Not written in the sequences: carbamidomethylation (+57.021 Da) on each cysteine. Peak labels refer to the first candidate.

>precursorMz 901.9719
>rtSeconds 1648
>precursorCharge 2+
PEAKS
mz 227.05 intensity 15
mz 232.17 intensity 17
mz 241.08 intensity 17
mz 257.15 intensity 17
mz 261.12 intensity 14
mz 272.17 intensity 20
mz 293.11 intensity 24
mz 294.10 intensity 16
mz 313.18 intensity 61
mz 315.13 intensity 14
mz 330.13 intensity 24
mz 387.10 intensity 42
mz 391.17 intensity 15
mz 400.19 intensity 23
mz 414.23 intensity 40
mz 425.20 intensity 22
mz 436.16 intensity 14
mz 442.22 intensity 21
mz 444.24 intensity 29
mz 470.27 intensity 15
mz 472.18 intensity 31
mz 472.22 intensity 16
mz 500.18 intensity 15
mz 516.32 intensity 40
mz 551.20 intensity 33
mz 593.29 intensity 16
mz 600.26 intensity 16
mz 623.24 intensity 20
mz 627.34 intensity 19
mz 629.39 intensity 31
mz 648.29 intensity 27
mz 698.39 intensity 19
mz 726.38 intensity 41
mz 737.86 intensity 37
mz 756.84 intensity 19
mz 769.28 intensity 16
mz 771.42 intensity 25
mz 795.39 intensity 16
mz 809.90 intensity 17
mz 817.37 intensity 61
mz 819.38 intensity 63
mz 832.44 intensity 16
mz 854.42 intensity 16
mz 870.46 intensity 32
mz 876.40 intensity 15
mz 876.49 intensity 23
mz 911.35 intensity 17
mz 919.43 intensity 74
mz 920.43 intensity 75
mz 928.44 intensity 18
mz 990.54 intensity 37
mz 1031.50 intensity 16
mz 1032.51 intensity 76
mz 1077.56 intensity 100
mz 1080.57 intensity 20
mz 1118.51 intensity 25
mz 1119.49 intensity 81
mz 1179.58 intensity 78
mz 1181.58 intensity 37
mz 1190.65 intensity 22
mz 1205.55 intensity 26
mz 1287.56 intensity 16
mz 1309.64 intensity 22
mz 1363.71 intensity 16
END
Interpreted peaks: 516.32 [y4+], 629.39 [y5+ +I], 990.54 [y8+ +DVM[Oxidation]], 1077.56 [y9+ +S], 1190.65 [y10+ +L], 809.90 [y14++], 313.18 [b3+ +ALQ], 442.22 [b4+ +E], 726.38 [b7+ +GNL], 928.44 [b9+ +SD], 425.20 [b4-NH3+], 795.39 [b8-H2O+]
Hits:
#1 ALQEGNLSDVM[Oxidation]IQIQK (99%)
Modifications: oxidation on M11; Chemical formula: C76H131N21O27S; Error: +2.7 ppm; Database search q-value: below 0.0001; Protein: GTP-binding protein (Ifi47, Q61635); Species: Mus musculus

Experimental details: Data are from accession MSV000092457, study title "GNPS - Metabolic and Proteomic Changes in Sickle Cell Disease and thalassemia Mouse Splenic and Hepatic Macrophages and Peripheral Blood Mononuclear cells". Organism: Mus musculus. The study asks how macrophage metabolism and proteome are reprogrammed in two mouse models of beta-globin disorders: Berkeley sickle cell mice (Berk-ss) and beta-thalassemia mice (Hbbth3/+). Both are compared with background C57BL6/J mice. Spleen macrophages, liver macrophages and peripheral blood mononuclear cells were profiled by metabolomics and proteomics. Conditions of this sample: material: spleen macrophages; health: beta-thalassemia; genotype: Hbbth3/+ (heterozygous beta1/beta2 globin deletion). Digestion protease: trypsin. Mass spectrometer used: timsTOF Pro 2.